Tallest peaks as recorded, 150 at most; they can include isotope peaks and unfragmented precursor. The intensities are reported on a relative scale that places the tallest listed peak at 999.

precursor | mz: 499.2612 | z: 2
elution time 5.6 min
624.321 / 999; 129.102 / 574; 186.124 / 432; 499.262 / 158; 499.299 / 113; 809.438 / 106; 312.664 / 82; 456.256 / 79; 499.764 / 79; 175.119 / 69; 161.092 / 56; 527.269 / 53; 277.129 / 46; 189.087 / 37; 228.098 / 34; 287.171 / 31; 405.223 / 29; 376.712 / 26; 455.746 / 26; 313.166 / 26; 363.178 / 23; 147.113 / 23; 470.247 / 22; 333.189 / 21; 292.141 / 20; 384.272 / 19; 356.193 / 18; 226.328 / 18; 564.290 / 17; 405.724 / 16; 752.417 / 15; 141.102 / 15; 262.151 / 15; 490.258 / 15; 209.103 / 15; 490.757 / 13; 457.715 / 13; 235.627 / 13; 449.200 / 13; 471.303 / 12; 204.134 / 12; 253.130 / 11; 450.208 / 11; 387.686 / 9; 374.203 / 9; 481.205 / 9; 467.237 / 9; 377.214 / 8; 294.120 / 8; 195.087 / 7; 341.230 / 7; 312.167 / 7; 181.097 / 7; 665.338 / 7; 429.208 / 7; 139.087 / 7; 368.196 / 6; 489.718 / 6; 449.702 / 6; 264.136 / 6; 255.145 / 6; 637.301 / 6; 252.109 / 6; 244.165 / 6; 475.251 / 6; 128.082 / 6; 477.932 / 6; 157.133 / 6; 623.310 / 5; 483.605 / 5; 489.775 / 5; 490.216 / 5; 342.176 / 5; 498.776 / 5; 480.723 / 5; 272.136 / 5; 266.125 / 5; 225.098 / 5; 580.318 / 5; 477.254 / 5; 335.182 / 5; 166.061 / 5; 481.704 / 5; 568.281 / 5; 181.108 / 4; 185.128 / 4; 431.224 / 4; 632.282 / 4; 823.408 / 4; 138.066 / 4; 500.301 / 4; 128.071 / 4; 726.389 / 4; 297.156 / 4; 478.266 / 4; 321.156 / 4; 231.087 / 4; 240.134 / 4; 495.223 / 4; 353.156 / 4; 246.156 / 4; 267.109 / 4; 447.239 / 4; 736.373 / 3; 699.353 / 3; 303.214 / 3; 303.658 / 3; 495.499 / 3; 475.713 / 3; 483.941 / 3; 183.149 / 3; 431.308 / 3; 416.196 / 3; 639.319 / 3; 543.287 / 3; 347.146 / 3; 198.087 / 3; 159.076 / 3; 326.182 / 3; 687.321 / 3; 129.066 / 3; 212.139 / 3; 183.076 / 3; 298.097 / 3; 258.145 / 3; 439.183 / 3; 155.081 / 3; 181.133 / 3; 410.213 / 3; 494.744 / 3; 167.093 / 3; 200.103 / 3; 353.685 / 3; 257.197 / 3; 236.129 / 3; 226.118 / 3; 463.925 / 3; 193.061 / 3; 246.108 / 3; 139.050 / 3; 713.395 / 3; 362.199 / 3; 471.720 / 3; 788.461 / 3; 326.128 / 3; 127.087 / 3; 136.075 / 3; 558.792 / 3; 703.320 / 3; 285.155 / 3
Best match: STGKPGHASR
Conf.: 0.99
Molecular formula: C40H68N16O14; Error: -2.2 ppm; Matched intensity: 65%; Bond coverage: 9 of 9; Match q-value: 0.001; Residues the ladder does not order: none
Assigned peaks: 127.087 = internal-PG-CO | 155.081 = internal-PG | 159.076 = internal-TG | 161.092 = a2 | 167.093 = internal-GH-CO | 175.119 = y1 | 181.108 = internal-HA-CO | 186.124 = internal-GK | 189.087 = b2 | 195.087 = internal-GH | 209.103 = internal-HA | 228.098 = b3-H2O | 246.108 = b3 | 262.151 = y2 | 264.136 = y5^2 | 266.125 = internal-GHA | 287.171 = internal-TGK | 292.141 = internal-PGH | 303.658 = y6-H2O^2 | 312.664 = y6^2 | 313.166 = y6^2+i | 333.189 = y3 | 353.156 = internal-GHAS | 356.193 = b4-H2O | 363.178 = internal-PGHA | 368.196 = y7-NH3^2 | 374.203 = b4 | 376.712 = y7^2 | 377.214 = y7^2+i | 405.223 = y8^2 | 405.724 = y8^2+i | 450.208 = internal-PGHAS | 455.746 = y9^2 | 470.247 = y4 | 490.258 = parent-H2O^2 | 490.757 = parent-H2O^2+i | 499.262 = parent^2 | 499.764 = parent^2+i | 527.269 = y5 | 624.321 = y6 | 665.338 = b7 | 736.373 = b8 | 752.417 = y7 | 809.438 = y8 | 823.408 = b9

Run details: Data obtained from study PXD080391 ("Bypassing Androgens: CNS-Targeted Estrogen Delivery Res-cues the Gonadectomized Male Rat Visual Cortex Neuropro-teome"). The sample derives from Rattus norvegicus. Conditions of this sample: strain: Brown Norway; material: visual cortex. The digest was prepared with trypsin. Analysis was carried out on Orbitrap Exploris 480.